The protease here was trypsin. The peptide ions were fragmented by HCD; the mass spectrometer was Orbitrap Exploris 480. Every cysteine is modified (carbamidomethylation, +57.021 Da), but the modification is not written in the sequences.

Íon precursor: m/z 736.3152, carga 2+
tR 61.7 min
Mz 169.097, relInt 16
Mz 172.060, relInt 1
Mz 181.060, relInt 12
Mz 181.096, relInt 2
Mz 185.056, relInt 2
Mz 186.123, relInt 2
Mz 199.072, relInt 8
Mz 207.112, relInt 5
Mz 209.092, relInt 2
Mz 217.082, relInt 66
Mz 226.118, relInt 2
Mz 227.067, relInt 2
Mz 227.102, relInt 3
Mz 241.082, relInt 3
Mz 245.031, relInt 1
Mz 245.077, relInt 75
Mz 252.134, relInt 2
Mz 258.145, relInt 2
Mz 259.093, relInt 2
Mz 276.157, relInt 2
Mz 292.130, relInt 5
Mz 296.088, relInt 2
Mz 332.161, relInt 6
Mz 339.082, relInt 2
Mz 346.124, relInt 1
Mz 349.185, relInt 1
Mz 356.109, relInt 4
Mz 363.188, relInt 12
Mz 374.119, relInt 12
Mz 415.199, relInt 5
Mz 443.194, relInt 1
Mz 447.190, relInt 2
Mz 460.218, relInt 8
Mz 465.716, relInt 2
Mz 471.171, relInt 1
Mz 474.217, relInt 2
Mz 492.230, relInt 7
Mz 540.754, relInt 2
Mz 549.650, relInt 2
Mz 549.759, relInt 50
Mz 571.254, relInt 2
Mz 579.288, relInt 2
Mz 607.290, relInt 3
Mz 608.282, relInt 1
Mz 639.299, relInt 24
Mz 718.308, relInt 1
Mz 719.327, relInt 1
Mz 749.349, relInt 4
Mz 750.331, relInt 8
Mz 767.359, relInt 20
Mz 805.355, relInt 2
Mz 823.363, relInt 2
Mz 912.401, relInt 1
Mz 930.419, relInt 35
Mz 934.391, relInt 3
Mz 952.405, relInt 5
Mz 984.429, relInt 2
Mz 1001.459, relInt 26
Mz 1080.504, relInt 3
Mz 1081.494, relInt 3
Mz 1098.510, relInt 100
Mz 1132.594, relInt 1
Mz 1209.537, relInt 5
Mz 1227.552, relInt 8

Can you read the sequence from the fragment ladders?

Precursor record: m/z 736.3152 | charge 2+ | neutral mass 1470.616 Da.

From the C-terminus, the y series, with water plus one proton (19.018) as its origin:
y2 276.157: +257.139 = perhaps E + K, or R + T (order unknown)
y3 363.188: +87.031 = S
y4 492.230: +129.042 = E
y5 639.299: +147.069 = F
y6 767.359: +128.060 = Q
y7 930.419: +163.060 = Y
y8 1001.459: +71.040 = A
y9 1098.510: +97.051 = P
y10 1227.552: +129.042 = E
Gap between the last y ion and the whole peptide (MH+): 244.07 = perhaps D + E, or M(+15.99) + P (order unknown)

b ions: N-terminus first, starting mass one proton (1.007):
b2 245.077: +244.070 = perhaps D + E, or M(+15.99) + P (order unknown)
b3 374.119: +129.042 = E
b4 471.171: +97.052 = P

What the steps support is <244.070>EPAYQFES<257.139>; they leave the rest open.

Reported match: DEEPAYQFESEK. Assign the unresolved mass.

The gap of 244.070 is DE, calculated 244.070.
The gap of 257.139 is EK, calculated 257.138.
Its calculated mass is 1470.615 Da, and the precursor gives 1470.616.

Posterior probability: 99%
Assigned peaks: 169.097 PA internal | 209.092 EP-18 internal | 217.082 a2 | 227.067 b2-18 | 227.102 EP internal | 241.082 EE-18 internal | 245.077 b2 | 258.145 y2-18 | 259.093 EE internal | 276.157 y2 | 292.130 YQ internal | 332.161 PAY internal | 346.124 a3 | 356.109 b3-18 | 363.188 y3 | 374.119 b3 | 460.218 PAYQ internal | 465.716 y7^2 | 471.171 b4 | 474.217 y4-18 | 492.230 y4 | 540.754 y9-18^2 | 549.759 y9^2 | 607.290 PAYQF internal | 639.299 y5 | 749.349 y6-18 | 750.331 y6-17 | 767.359 y6 | 912.401 y7-18 | 930.419 y7 | 984.429 y8-17 | 1001.459 y8 | 1080.504 y9-18 | 1098.510 y9 | 1209.537 y10-18 | 1227.552 y10